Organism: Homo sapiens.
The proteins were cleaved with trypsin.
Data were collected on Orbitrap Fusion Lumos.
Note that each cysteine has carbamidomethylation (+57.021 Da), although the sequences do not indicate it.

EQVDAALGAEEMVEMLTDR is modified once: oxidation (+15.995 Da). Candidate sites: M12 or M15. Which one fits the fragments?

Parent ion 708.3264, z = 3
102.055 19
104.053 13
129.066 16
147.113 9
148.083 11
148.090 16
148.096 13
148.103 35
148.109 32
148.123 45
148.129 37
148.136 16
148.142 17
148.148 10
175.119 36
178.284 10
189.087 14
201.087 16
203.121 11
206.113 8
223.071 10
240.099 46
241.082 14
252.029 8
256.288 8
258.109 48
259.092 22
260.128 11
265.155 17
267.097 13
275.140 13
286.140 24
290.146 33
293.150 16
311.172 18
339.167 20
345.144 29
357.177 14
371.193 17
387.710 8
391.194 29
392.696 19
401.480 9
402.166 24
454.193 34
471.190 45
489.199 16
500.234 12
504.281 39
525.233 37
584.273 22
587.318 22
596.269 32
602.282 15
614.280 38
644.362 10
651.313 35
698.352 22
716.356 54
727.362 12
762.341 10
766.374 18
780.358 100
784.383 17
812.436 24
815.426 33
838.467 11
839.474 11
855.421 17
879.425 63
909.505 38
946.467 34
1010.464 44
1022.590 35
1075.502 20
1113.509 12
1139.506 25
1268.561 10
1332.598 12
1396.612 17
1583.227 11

The assignment to M15 agrees with y5 at 651.313, y6 at 780.358 and y7 at 879.425, while the assignment to M12 does not. Site assignment: M15 (EQVDAALGAEEMVEM[Oxidation]LTDR).

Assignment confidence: very high, 99%
Assigned peaks: 780.358 -> y6; 879.425 -> y7; 716.356 -> y6-64; 258.109 -> b2; 240.099 -> b2-18; 1010.464 -> y8; 504.281 -> y4; 614.280 -> b6; 525.233 -> b5-18; 175.119 -> y1; 651.313 -> y5; 454.193 -> b4-18; 946.467 -> y8-64; 815.426 -> y7-64; 290.146 -> y2; 596.269 -> b6-18; 391.194 -> y3; 1139.506 -> y9; 286.140 -> int. VDA; 259.092 -> int. EE; 587.318 -> y5-64; 1075.502 -> y9-64; 339.167 -> b3-18; 102.055 -> a1; 766.374 -> b8-18; 784.383 -> b8; 855.421 -> b9; 371.193 -> int. DAAL; 1396.612 -> y12; 201.087 -> int. AE; 129.066 -> int. GA; 489.199 -> int. EEMV; 357.177 -> b3; 241.082 -> b2-17; 104.053 -> immonium M; 1113.509 -> b11; 727.362 -> b7; 762.341 -> y6-18; 1268.561 -> y10